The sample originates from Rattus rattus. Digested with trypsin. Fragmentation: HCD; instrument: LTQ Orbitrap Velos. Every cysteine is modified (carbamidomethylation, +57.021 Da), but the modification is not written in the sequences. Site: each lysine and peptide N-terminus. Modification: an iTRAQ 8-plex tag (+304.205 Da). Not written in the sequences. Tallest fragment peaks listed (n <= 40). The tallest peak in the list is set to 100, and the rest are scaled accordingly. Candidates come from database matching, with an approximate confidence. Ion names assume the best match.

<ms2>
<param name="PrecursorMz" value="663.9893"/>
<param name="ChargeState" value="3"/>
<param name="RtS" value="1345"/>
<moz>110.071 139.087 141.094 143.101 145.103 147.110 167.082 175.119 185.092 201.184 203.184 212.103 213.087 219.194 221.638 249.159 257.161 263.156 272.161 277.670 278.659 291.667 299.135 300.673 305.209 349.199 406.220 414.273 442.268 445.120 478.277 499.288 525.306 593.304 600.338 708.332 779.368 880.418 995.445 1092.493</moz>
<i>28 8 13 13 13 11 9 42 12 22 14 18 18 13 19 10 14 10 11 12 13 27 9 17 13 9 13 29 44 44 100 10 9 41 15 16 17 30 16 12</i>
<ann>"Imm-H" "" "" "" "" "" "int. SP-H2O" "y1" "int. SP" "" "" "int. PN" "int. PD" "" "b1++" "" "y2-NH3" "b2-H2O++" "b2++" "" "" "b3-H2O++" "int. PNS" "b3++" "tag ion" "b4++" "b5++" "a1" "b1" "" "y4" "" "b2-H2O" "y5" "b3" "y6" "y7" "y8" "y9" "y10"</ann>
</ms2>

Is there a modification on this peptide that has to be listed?
Yes. The peptide carries the following: deamidation on N11.

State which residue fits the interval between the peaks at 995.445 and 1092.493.
Difference 97.048, in line with proline (P) (residue mass 97.053).

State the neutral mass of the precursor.
The calculation (m/z − 1.00728) × 3 returns 1988.946 Da.

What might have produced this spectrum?
HTGPNSPDTAN(+0.98)DGFVR
Estimated probability: 0.99

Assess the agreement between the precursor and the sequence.
We calculate m/z 663.9904, so the error is -1.7 ppm.